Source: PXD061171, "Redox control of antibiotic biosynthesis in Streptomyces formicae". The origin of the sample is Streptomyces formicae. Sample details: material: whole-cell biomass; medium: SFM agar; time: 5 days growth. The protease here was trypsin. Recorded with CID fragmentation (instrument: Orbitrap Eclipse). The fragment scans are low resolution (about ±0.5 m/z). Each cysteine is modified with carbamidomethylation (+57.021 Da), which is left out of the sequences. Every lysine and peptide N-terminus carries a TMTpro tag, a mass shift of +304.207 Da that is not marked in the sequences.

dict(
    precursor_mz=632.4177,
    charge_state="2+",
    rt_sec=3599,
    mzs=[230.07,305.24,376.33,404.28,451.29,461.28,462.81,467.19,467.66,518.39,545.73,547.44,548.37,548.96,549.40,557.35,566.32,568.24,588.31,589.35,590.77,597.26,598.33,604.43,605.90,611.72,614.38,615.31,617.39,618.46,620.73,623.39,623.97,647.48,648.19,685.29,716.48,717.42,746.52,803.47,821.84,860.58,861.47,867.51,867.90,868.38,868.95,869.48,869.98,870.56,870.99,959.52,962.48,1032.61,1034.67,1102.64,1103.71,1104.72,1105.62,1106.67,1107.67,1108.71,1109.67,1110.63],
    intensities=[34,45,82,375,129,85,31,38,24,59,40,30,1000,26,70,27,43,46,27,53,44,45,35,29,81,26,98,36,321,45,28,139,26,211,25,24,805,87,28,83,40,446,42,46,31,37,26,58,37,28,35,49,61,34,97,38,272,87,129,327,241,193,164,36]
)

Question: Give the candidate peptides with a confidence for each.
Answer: VGGVVPK, 99%

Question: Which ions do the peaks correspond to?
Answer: 548.37 = y2; 716.48 = b5; 860.58 = y6; 404.28 = b1; 617.39 = b4; 647.48 = y3; 623.39 = parent-18(2+); 451.29 = y1; 717.42 = b5 iso1; 461.28 = b2; 803.47 = y5; 376.33 = a1; 518.39 = b3; 589.35 = a4; 618.46 = b4 iso1; 861.47 = y6 iso1; 746.52 = y4